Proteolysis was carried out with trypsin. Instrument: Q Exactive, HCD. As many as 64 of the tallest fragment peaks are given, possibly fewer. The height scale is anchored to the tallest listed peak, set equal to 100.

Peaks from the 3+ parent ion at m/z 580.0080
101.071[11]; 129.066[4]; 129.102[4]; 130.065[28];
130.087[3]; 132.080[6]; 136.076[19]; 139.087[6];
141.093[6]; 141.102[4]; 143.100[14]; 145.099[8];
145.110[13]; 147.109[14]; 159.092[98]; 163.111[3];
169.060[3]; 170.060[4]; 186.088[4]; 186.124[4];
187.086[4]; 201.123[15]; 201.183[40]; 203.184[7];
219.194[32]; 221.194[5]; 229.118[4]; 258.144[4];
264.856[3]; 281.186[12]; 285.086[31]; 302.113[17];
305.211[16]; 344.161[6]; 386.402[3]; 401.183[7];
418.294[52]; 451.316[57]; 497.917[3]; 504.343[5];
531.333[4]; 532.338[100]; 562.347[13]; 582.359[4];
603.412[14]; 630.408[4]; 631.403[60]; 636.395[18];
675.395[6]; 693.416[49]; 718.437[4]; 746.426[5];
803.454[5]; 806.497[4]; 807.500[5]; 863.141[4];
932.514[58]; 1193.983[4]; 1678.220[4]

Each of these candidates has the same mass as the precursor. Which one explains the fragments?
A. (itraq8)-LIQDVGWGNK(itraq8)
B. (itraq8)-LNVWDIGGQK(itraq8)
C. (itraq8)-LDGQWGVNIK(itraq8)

(itraq8)-LNVWDIGGQK(itraq8), option B.

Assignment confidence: very high
Annotation: 532.338 b2 | 159.092 immonium W | 631.403 b3 | 932.514 b5 | 451.316 y1 | 418.294 b1 | 693.416 y4 | 636.395 y3 | 302.113 int WD | 305.211 intact tag | 201.123 int DI-CO | 603.412 a3 | 562.347 y2-NH3 | 101.071 immonium Q | 401.183 int VWD | 504.343 a2 | 806.497 y5 | 186.088 int GQ | 229.118 int DI